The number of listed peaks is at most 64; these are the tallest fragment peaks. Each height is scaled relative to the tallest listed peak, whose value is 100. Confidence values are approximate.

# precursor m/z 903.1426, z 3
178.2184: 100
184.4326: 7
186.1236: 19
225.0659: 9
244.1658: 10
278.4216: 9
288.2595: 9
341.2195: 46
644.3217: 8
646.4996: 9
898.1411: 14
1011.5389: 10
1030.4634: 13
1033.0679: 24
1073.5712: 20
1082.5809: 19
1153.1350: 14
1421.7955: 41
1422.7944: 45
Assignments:
| m/z | ion |
|---|---|
| 244.1658 | y2 +PK |
| 341.2195 | y3 +P |
| 1011.5389 | y9 |
| 1421.7955 | y13 |
| 1153.1350 | y22 2+ |
| 644.3217 | b5 |
| 1073.5712 | y20-NH3 2+ |
| 1422.7944 | y13 isotope |
Top candidate: C[+57.0215]K[+114.0429]AAVAWEAGKPLSIEEIEVAPPK - 90%
Mods: carbamidomethylation on C1 and a diglycine remnant of ubiquitin on K2
Chemical formula: C121H195N31O37S
Theoretical neutral mass: 2706.4051 Da
Explained intensity: 46%
Observed mass: 2706.406 Da

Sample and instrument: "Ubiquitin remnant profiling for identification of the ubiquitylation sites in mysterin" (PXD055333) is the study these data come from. The biological source of the sample is Homo sapiens. HEK293T lysates trypsin-digested; K-ε-GG ubiquitin remnant peptides enriched (PTMScan kit); EASY-nLC 1200 C18 120-min gradient; Orbitrap Fusion Lumos DDA, HCD 30%. Recorded for this sample: strain: HEK293T; material: cells; genotype: mysterin RING finger mutant (H4014N) overexpression; extract: K-ε-GG ubiquitin remnant peptide enrichment. The digesting enzyme was trypsin. Instrument = Orbitrap Fusion Lumos; fragmentation = HCD.